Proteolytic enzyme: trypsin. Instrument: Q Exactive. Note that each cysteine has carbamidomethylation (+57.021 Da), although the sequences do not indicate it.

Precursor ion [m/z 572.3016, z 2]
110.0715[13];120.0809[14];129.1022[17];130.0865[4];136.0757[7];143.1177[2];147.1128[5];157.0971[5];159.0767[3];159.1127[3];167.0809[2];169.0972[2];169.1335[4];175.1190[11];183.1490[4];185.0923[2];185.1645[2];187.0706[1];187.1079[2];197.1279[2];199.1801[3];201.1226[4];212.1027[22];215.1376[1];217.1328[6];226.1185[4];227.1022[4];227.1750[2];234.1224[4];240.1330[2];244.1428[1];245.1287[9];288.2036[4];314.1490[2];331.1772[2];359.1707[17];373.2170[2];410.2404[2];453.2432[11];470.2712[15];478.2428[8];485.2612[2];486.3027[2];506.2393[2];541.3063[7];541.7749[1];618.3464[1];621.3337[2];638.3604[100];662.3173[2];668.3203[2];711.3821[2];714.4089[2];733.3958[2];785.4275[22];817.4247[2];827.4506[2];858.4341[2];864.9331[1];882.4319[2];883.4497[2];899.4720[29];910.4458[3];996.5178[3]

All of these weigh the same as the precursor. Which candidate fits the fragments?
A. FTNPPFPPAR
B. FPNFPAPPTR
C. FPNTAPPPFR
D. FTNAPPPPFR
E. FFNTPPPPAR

Answer: B (FPNFPAPPTR). Counting the matched b and y ions gives 2 for A, 11 for B, 6 for C, 2 for D and 2 for E.

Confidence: 99%
Ion assignments: 175.12 y1, 373.22 y3, 470.27 y4, 541.31 y5, 638.36 y6, 785.43 y7, 899.47 y8, 996.52 y9, 245.13 b2, 359.17 b3, 506.24 b4, 453.24 y4-17, 621.33 y6-17, 217.13 a2, 331.18 a3, 478.24 a4, 169.10 internal PA, 212.10 internal PN, 120.08 imm(F)